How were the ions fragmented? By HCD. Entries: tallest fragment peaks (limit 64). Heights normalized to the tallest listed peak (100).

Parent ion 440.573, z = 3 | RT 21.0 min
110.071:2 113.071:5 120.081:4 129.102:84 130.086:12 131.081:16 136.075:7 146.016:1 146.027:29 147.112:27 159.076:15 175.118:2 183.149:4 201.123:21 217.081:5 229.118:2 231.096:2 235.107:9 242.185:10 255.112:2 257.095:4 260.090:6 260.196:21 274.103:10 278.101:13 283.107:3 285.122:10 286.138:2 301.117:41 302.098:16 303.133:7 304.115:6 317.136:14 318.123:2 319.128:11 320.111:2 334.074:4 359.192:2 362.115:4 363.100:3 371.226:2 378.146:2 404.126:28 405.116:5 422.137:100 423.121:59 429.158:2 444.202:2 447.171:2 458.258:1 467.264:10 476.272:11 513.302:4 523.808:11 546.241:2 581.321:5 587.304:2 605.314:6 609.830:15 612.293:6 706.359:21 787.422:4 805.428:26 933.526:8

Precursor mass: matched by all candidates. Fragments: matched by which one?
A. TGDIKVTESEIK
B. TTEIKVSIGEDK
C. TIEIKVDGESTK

TGDIKVTESEIK, listed as A. b and y ions with a match: 14 for A, 3 for B and 3 for C.

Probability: 0.99
Assigned peaks: {"y1-H2O": 129.102, "y1-NH3": 130.086, "a2": 131.081, "y1": 147.112, "b2": 159.076, "y2-H2O": 242.185, "y2": 260.196, "b3": 274.103, "int(GDI)": 286.138, "y3-H2O": 371.226, "int(TESE)": 447.171, "y4-H2O": 458.258, "y8 2+": 467.264, "y4": 476.272, "y9 2+": 523.808, "y10 2+": 581.321, "b11 2+": 587.304, "y5": 605.314, "y11 2+": 609.830, "y6": 706.359, "y7-H2O": 787.422, "y7": 805.428, "y8": 933.526}